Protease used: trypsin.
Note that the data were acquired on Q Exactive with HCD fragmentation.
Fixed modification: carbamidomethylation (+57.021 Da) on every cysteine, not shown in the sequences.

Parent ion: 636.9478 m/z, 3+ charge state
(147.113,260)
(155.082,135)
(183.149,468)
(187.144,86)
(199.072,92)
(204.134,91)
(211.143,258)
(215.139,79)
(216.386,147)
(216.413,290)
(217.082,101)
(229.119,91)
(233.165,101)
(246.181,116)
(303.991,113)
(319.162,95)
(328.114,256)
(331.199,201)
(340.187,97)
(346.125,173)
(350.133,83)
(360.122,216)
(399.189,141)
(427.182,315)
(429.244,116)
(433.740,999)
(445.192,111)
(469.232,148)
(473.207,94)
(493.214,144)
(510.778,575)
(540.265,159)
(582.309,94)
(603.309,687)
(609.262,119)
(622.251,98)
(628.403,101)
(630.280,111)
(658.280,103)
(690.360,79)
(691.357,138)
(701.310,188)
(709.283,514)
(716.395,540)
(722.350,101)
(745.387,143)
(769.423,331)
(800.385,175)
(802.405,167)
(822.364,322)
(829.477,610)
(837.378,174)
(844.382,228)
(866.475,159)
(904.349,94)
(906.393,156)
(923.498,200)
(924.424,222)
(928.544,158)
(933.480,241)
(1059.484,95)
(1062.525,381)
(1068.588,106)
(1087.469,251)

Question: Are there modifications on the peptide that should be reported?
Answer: No, nothing to report.

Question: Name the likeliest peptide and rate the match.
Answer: SRYDSIDSYLSECGEK (near certain, 99%)

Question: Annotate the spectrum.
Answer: 147.113 [y1 +K]; 493.214 [y4 +CGE]; 622.251 [y5 +E]; 709.283 [y6 +S]; 822.364 [y7 +L]; 609.262 [b5]; 722.350 [b6 +I]; 837.378 [b7 +D]; 1087.469 [b9 +SY]; 906.393 [b8-H2O]

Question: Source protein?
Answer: Glutamate--cysteine ligase (GCLC, A0A3Q1MN33), residues 333 to 348.

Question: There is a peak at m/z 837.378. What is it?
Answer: That peak, m/z 837.378, is b7: the first 7 residues (SRYDSID), charge 1+.